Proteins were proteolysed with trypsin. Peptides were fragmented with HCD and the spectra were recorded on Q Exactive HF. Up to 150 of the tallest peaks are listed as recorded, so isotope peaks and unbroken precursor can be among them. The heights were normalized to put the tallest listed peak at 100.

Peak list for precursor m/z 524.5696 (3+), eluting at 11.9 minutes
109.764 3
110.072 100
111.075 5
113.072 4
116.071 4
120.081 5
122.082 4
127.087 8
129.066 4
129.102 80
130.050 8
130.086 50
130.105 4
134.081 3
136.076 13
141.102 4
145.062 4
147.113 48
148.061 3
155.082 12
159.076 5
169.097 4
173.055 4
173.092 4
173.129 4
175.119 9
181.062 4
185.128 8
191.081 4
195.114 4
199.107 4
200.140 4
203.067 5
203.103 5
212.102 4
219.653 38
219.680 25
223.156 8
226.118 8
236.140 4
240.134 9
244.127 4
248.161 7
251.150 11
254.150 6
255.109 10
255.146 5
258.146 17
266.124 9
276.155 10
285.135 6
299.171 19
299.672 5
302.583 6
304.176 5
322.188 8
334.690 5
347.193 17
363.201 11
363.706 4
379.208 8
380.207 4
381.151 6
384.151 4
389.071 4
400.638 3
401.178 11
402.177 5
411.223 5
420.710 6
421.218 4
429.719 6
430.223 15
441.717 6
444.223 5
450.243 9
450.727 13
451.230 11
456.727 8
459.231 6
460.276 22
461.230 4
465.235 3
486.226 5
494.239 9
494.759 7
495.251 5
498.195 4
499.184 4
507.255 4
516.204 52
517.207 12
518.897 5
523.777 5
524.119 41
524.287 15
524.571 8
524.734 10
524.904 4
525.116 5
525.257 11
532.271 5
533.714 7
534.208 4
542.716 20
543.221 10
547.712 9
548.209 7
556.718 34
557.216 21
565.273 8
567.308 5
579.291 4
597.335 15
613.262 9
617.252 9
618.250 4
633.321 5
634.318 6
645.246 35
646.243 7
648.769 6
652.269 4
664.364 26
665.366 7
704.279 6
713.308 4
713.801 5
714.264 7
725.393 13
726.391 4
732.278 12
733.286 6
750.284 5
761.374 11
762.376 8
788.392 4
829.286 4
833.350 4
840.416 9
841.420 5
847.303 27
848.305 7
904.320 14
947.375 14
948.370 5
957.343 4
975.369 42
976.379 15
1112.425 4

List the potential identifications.
DREDESN(+0.98)GAHLAEK
Posterior probability: 99%

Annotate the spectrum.
H immonium = 110.072, y1-H2O = 129.102, b4 = 516.204, y1-NH3 = 130.086, y1 = 147.113, b9 = 975.369, b5 = 645.246, b10++ = 556.718, b7 = 847.303, y4 = 460.276, b10++ isotope = 557.216, y5++ = 299.171, y3 = 347.193, y2-H2O = 258.146, b9 isotope = 976.379, y5 = 597.335, a9 = 947.375, b8 = 904.320, y7 = 725.393, b6 = 732.278, b4 isotope = 517.207, y7++ = 363.201, internal-HLAE = 451.230, internal-HL = 251.150, b3 = 401.178, b2-NH3 = 255.109, y2 = 276.155, a5 = 617.252, b11++ = 613.262, internal-GAH = 266.124, b10-H2O++ = 547.712, y8 = 840.416, internal-HL-CO = 223.156, internal-AHL = 322.188, internal-GAHL = 379.208, internal-LA = 185.128, parent+++ = 524.571, b5 isotope = 646.243, b6-H2O = 714.264, b10-H2O++ isotope = 548.209, b7 isotope = 848.305, b6 isotope = 733.286, b12++ = 648.769, y8++ = 420.710, a6 = 704.279, internal-N(+0.98)GAH = 381.151, y6++ = 334.690, internal-SN(+0.98) = 203.067, y5++ isotope = 299.672, parent-NH3+++ = 518.897, H immonium isotope = 111.075, y13+++ = 486.226, y8 isotope = 841.420, y7++ isotope = 363.706, y7 isotope = 726.391, y1-H2O isotope = 130.105, b3-NH3 = 384.151, b4-NH3 = 499.184, internal-N(+0.98)G = 173.055, b9-H2O = 957.343, parent+++ isotope = 524.904, b10 = 1112.425, internal-GA = 129.066, b7-H2O = 829.286, a5 isotope = 618.250, b4-H2O = 498.195, internal-N(+0.98)G-CO = 145.062